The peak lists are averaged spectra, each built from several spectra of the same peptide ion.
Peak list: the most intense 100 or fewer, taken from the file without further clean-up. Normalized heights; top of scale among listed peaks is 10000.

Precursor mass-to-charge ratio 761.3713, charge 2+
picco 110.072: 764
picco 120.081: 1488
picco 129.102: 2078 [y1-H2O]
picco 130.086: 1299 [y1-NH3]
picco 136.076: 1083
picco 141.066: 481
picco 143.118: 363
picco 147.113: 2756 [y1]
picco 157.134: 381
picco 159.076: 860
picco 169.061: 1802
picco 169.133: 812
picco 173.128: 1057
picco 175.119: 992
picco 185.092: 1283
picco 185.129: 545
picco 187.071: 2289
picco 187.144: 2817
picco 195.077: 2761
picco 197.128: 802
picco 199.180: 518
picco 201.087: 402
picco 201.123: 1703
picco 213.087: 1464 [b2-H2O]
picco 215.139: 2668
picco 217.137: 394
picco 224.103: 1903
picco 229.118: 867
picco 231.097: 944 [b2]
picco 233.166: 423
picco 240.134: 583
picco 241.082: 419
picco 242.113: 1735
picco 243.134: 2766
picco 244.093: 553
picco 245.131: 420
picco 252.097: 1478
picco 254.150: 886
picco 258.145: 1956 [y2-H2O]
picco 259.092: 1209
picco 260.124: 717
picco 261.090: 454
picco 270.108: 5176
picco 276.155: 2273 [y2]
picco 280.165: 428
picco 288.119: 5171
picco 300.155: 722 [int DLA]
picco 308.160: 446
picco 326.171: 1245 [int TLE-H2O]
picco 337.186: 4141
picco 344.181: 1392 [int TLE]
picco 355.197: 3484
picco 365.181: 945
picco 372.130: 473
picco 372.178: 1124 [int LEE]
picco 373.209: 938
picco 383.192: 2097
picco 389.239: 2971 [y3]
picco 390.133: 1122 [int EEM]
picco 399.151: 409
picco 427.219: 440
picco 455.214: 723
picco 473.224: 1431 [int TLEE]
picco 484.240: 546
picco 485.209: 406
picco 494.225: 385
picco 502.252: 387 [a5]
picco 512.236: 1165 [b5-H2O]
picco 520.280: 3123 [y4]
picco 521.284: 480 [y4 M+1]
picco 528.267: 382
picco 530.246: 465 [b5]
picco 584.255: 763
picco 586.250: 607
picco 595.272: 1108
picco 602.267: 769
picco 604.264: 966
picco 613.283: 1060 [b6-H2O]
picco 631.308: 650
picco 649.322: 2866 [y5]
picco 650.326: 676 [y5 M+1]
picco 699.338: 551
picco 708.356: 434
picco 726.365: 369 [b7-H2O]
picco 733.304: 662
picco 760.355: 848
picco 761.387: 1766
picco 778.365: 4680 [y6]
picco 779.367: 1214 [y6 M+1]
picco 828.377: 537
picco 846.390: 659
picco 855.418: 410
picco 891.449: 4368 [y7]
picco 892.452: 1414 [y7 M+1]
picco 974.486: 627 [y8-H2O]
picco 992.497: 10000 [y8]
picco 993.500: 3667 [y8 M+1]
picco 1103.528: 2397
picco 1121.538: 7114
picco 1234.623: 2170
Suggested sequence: ETDLATLEEMLEK (likely) or ETLDATLEEMLEK (unlikely)

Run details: The analysed material came from Escherichia coli. Fragmented by HCD.